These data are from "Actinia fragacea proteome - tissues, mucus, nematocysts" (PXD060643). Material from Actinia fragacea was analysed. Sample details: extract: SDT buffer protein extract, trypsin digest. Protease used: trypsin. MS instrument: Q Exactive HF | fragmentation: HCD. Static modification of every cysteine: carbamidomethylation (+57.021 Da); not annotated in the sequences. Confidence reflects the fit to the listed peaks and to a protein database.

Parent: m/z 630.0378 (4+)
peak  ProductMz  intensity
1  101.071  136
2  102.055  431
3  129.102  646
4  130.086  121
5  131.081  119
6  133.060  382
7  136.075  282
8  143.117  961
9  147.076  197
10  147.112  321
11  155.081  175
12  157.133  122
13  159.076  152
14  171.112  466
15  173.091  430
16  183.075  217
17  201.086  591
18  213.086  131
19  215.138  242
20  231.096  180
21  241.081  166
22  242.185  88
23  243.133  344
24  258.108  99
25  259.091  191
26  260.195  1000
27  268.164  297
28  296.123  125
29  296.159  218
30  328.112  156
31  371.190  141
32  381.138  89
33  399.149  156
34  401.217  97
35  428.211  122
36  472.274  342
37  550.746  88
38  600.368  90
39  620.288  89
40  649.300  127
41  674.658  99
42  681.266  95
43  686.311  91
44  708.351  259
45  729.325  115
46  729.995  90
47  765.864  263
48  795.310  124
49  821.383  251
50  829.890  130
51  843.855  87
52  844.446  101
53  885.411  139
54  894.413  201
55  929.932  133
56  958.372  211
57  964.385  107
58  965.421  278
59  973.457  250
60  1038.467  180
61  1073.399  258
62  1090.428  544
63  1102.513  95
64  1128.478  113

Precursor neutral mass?
2516.122 Da; that is (m/z − 1.00728) times 4.

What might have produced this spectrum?
EAIEESAEQN(deam)GQKEDEEKPDLK (confident, 98%)

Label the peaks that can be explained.
101.071	Q immonium
102.055	a1
129.102	y1-H2O
130.086	y1-NH3
147.112	y1
173.091	a2
183.075	b2-H2O
201.086	b2
242.185	y2-H2O
260.195	y2
296.159	b3-H2O
472.274	y4
600.368	y5
620.288	y16³⁺
649.300	y17³⁺
708.351	y12²⁺
765.864	y13²⁺
821.383	y14-NH3²⁺
829.890	y14²⁺
885.411	y15-H2O²⁺
894.413	y15²⁺
929.932	y16²⁺
1102.513	y9

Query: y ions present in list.
y1, y2, y4, y5, y9, y12, y13, y14, y15, y16 and y17.

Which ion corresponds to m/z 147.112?
The annotation at m/z 147.112 is y1, which stands for the last residue (K), charge 1+.

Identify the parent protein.
HIV Tat-specific factor 1-like (LOC116301984, A0A6P8IJX9, Actinia tenebrosa), residues 152 to 173.

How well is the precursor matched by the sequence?
That is an error of -7.2 ppm, since the calculated m/z is 630.0423.